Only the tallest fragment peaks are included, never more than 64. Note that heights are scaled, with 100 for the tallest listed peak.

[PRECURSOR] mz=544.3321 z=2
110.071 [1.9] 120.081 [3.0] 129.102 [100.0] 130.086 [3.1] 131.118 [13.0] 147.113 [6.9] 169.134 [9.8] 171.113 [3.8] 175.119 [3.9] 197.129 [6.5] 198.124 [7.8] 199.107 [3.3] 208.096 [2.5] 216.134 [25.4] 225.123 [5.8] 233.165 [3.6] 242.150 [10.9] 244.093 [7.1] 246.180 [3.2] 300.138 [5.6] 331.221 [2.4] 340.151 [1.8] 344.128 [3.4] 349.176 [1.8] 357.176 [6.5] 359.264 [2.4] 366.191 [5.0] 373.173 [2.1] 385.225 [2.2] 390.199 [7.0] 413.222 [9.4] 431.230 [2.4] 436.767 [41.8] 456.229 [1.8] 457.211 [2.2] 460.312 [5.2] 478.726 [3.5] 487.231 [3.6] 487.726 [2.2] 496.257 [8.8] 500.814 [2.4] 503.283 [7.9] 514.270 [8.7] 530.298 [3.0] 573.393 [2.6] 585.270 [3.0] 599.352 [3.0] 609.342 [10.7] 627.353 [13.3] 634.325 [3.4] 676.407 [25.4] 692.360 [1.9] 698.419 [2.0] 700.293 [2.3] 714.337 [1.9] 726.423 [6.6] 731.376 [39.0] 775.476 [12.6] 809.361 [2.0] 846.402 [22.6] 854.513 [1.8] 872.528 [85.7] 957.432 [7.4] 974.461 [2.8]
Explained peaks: y1-H2O at 129.102, y1-NH3 at 130.086, y1 at 147.113, b2-H2O at 198.124, b2-NH3 at 199.107, b2 at 216.134, y2 at 246.180, PVC internal at 300.138, y3 at 359.264, PVCI internal at 413.222, CITL internal at 431.230, y8 2+ at 436.767, y4 at 460.312, y9 2+ at 500.814, PVCIT internal at 514.270, y5 at 573.393, PVCITL internal at 627.353, y6 at 676.407, y7 at 775.476, y8-H2O at 854.513, y8 at 872.528
Best match: SKPVCITLVK
P(correct): 0.99
Not ruled out: none
Chemical formula: C49H90N12O13S | Monoisotopic mass: 1086.6471 Da | Mass error: +2.3 ppm | Backbone bonds with an ion: 9 of 9 | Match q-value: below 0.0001 | Species: Akkermansia muciniphila | Observed mass: 1086.650 Da | Stretches of unproven order: none

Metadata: The sample derives from Akkermansia muciniphila ATCC BAA-835. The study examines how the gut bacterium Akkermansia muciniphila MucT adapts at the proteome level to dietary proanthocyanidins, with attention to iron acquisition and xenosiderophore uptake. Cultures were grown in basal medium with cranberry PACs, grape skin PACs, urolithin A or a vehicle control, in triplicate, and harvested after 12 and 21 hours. Recorded for this sample: strain: MucT (ATCC BAA-835); material: cells; medium: basal medium; treatment: vehicle control; time: 12 h. Proteins were digested with trypsin. Instrument: Orbitrap Exploris 480 (fragmentation by HCD).